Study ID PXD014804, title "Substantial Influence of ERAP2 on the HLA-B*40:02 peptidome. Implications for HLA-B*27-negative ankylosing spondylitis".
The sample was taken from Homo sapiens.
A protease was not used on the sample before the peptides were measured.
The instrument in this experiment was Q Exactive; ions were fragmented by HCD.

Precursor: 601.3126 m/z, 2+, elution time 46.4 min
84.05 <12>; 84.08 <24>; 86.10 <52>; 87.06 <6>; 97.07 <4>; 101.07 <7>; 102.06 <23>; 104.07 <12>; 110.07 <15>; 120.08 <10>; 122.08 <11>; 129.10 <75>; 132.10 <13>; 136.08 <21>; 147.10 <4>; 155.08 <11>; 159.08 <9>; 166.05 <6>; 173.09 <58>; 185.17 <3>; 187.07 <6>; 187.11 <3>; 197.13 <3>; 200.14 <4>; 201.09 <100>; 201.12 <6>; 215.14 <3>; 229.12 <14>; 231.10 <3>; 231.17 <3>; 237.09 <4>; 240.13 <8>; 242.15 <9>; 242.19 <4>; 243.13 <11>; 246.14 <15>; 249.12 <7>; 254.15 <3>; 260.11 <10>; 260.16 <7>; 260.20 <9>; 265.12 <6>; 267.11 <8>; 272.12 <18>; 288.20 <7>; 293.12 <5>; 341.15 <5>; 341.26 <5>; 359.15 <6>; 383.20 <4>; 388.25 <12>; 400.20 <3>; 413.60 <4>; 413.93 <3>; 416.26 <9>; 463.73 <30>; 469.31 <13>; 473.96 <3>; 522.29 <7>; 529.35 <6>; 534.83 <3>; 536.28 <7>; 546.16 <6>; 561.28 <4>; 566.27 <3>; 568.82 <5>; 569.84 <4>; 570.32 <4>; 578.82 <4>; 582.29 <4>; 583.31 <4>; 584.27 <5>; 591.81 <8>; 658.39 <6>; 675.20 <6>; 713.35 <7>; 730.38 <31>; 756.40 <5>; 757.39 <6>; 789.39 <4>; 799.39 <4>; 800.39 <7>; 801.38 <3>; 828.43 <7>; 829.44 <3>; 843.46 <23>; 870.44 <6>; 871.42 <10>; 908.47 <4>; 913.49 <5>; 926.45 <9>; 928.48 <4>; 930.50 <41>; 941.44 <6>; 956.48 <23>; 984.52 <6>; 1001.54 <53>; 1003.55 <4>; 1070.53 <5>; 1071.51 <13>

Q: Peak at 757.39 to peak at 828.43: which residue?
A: Gap of 71.04 observed, consistent with residue mass 71.04 for alanine (A).

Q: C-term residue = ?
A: Leucine or isoleucine [L/I].

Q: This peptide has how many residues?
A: It contains 11 residues.

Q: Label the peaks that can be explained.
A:
132.10 y1
246.14 y2
730.38 y6
843.46 y7
930.50 y8
1001.54 y9
201.09 b2
272.12 b3
359.15 b4
757.39 b7
828.43 b8
956.48 b9
1070.53 b10
229.12 y2-NH3
713.35 y6-NH3
984.52 y9-NH3
341.15 b4-H2O
173.09 a2
928.48 a9
159.08 int. AS
201.12 int. SL
215.14 int. LE-CO
243.13 int. LE
84.05 imm E-H2O
86.10 imm L/I
87.06 imm N
101.07 imm Q
102.06 imm E

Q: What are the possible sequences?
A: AEASLERAQNL (very strong, 99%)

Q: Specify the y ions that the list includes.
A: y1, y2, y6, y7, y8 and y9.

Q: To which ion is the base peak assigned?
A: m/z 201.09: b2, the first 2 residues (AE), charge 1+.